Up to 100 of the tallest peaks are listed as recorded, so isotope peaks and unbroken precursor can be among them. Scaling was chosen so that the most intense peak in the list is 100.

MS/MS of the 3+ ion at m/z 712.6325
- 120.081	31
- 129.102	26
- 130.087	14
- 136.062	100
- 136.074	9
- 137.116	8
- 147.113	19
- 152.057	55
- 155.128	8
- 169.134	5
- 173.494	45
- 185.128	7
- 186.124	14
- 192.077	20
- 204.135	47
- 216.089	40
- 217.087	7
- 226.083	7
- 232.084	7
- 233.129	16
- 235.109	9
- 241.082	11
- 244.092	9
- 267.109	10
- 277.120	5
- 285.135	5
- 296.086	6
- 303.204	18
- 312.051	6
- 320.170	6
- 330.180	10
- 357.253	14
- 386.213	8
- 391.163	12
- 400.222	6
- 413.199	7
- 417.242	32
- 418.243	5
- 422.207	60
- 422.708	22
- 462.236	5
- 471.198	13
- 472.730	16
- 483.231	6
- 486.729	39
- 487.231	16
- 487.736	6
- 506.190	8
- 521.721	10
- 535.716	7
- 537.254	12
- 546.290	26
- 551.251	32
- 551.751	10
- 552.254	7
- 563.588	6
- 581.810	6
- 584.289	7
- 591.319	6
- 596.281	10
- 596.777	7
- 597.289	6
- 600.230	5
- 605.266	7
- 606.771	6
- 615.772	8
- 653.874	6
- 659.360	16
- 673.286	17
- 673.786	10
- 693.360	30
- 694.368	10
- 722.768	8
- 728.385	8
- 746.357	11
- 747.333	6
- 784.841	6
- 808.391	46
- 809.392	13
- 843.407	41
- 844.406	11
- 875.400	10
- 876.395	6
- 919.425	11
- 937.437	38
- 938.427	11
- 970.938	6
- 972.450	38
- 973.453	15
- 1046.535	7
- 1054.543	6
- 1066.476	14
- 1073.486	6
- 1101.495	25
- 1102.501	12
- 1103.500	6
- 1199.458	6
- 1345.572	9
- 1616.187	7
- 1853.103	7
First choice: PYRIES(ph)DEEEDFENVGK
Confidence: very strong
PTMs: phosphorylation on S6
Elemental formula: C88H131N22O38P
Calculated monoisotopic mass: 2134.8732 Da
Matched intensity: 62%
Organism: Homo sapiens
Fragment ions:
* 422.207 = b7-H3PO4++
* 204.135 = y2
* 808.391 = y7
* 843.407 = b7-H3PO4
* 486.729 = b8-H3PO4++
* 937.437 = y8
* 972.450 = b8-H3PO4
* 417.242 = y4
* 551.251 = b9-H3PO4++
* 120.081 = imm. F
* 693.360 = y6
* 129.102 = y1-H2O
* 546.290 = y5
* 1101.495 = b9-H3PO4
* 422.708 = b7-H3PO4++ 13C
* 147.113 = y1
* 303.204 = y3
* 673.286 = b11-H3PO4++
* 233.129 = a2
* 487.231 = b8-H3PO4++ 13C
* 659.360 = b5
* 973.453 = b8-H3PO4 13C
* 186.124 = y2-H2O
* 130.087 = y1-NH3
* 1066.476 = y9
* 809.392 = y7 13C
* 471.198 = b7++
* 391.163 = int. FEN
* 1102.501 = b9-H3PO4 13C
* 938.427 = y8 13C
* 844.406 = b7-H3PO4 13C
* 919.425 = y8-H2O
* 551.751 = b9-H3PO4++ 13C
* 694.368 = y6 13C
* 673.786 = b11-H3PO4++ 13C
* 330.180 = b5++
* 136.074 = imm. Y
* 244.092 = int. EN
* 1345.572 = b11-H3PO4
* 615.772 = b10-H3PO4++
* 506.190 = int. DFEN
* 728.385 = b6-H3PO4
* 552.254 = b9-H3PO4++ 13C2
* 535.716 = b8++
* 226.083 = int. EN-H2O
* 487.736 = b8-H3PO4++ 13C2
* 970.938 = y16-H3PO4++
* 400.222 = y4-NH3
* 320.170 = int. YR
* 1199.458 = b9
* 1103.500 = b9-H3PO4 13C2
* 277.120 = int. FE
* 600.230 = b9++
* 418.243 = y4 13C

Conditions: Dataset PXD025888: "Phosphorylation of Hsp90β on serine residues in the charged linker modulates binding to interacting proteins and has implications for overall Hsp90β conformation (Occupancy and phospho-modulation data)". Species: Homo sapiens. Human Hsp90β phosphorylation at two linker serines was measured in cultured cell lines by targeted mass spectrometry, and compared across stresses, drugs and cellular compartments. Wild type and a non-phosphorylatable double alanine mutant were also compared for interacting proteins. The instrument used was Orbitrap Fusion.